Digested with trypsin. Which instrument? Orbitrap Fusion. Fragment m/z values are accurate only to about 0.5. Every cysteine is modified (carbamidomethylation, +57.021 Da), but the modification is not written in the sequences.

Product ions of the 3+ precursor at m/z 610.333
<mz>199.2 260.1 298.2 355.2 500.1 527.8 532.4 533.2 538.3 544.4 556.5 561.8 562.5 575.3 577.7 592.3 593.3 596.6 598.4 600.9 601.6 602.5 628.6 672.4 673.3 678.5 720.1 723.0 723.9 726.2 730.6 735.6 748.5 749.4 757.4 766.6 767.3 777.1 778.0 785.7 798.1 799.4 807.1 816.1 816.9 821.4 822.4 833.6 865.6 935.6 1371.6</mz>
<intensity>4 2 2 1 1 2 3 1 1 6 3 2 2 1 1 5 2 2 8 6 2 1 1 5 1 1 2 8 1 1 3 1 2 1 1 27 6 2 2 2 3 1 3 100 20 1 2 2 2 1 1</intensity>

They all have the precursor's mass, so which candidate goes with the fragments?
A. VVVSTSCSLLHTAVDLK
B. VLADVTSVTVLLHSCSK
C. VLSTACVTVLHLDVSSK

A, namely VVVSTSCSLLHTAVDLK.

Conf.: 99%
Matched peaks: {"199.2": "b_2", "544.4": "y_15+++", "592.3": "b_11++", "672.4": "y_12++", "723.0": "y_13++", "766.6": "y_14++", "785.7": "b_15++", "807.1": "y_15-H2O++", "816.1": "y_15++"}